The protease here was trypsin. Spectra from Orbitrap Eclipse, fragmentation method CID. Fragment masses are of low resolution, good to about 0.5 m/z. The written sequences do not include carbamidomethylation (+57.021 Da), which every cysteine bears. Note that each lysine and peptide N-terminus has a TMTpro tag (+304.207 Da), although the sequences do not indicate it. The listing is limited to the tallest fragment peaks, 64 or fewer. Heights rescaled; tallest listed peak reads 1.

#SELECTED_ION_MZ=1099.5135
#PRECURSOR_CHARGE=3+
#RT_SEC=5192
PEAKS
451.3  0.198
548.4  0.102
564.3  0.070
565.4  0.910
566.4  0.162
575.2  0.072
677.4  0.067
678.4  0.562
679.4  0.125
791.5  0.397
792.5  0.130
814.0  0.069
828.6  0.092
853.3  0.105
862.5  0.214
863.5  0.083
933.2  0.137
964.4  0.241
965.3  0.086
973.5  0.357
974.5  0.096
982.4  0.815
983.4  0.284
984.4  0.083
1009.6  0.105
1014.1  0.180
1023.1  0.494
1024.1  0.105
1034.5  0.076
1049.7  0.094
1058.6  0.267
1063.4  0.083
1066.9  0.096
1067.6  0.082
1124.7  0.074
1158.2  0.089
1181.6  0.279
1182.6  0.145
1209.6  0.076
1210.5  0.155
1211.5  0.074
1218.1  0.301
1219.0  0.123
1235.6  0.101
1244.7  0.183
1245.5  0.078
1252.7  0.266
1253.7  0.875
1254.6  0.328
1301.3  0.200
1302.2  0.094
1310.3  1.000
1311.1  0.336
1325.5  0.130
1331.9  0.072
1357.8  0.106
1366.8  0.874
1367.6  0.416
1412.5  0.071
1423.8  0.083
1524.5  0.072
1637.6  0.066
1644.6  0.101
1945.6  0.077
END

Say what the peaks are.
451.3: y1 +K | 565.4: y2 +N | 678.4: y3 +I | 791.5: y4 +L | 862.5: y5 +A | 1009.6: y6 +F | 1124.7: y7 +D | 1181.6: y8 +G | 1252.7: y9 +A | 1158.2: y19²⁺ | 853.3: b5 | 982.4: b6 +E | 1210.5: b8 +PM | 1325.5: b9 +D | 1412.5: b10 +S | 1644.6: b12 +TM | 1945.6: b15 +DDA | 973.5: b15²⁺ | 1023.1: b16²⁺ +V | 1058.6: b17²⁺ +A | 1218.1: b20²⁺ +GDF | 1253.7: b21²⁺ +A | 1310.3: b22²⁺ +L | 1366.8: b23²⁺ +I | 1423.8: b24²⁺ +N | 548.4: y2-NH3 | 1235.6: y9-NH3 | 814.0: b12-H2O²⁺ | 1014.1: b16-H2O²⁺ | 1049.7: b17-H2O²⁺ | 1244.7: b21-H2O²⁺ | 1301.3: b22-H2O²⁺ | 1357.8: b23-H2O²⁺ | 964.4: b6-H2O or b15-H2O²⁺ | 566.4: y2 iso1 | 679.4: y3 iso1 | 792.5: y4 iso1 | 863.5: y5 iso1 | 983.4: b6 iso1 | 1182.6: y8 iso1 | 1211.5: b8 iso1

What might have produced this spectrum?
GSCEDEPMDSTMDDAVAGDFALINK
Confidence: 99%